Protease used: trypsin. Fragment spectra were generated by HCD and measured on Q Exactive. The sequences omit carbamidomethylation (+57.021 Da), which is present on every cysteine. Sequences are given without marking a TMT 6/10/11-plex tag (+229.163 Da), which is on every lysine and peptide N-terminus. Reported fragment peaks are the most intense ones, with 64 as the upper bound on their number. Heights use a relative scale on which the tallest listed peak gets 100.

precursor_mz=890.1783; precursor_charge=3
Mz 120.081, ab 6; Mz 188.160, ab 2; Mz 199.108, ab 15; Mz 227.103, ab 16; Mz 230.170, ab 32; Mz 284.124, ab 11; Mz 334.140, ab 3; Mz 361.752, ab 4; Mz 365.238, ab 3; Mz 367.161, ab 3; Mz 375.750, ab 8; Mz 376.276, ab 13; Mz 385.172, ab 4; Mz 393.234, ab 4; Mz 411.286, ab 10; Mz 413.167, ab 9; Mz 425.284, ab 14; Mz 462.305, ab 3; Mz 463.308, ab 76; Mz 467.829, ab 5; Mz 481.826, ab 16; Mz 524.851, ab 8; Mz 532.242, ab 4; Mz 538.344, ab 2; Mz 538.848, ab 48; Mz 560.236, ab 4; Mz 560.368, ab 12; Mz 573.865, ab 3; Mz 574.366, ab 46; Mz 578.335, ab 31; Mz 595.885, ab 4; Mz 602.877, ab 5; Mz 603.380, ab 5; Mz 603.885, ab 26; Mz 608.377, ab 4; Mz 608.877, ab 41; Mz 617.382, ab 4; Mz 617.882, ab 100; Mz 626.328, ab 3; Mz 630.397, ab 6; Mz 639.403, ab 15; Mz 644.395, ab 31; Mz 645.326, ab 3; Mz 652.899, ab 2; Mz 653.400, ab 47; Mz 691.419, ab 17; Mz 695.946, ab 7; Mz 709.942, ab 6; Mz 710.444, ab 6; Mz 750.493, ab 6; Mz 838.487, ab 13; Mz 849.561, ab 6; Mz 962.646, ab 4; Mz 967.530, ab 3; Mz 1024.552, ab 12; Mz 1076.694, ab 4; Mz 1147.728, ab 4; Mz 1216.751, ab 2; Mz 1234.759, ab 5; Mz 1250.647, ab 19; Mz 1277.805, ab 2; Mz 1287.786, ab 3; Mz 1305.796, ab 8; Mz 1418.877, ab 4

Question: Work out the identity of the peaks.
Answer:
ion	m/z
y(1)	376.28
y(2)	463.31
y(3)	578.34
y(4)	691.42
y(5)	838.49
y(6)	967.53
y(7)	1024.55
y(9)	1250.65
b(1)	393.23
b(2)	750.49
b(2)++	375.75
b(3)	849.56
b(3)++	425.28
b(4)	962.65
b(4)++	481.83
b(5)	1076.69
b(5)++	538.85
b(6)	1147.73
b(6)++	574.37
b(7)	1234.76
b(7)++	617.88
b(8)	1305.80
b(8)++	653.40
b(9)	1418.88
b(9)++	709.94
b(7)-H2O	1216.75
b(7)-H2O++	608.88
b(8)-H2O	1287.79
b(8)-H2O++	644.40
a(1)	365.24
a(8)	1277.81
PE-CO internal	199.11
PE internal	227.10
PEG internal	284.12
GQ(deam)F internal	334.14
PEGQ(deam) internal	413.17
PEGQ(deam)F internal	560.24
imm F	120.08
whole tag	230.17
b(9)++ M+1	710.44

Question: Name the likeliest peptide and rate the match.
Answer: YKVLNASAIPEGQ(deam)FIDSK (99%)

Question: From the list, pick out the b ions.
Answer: b1, b2, b3, b4, b5, b6, b7, b8 and b9.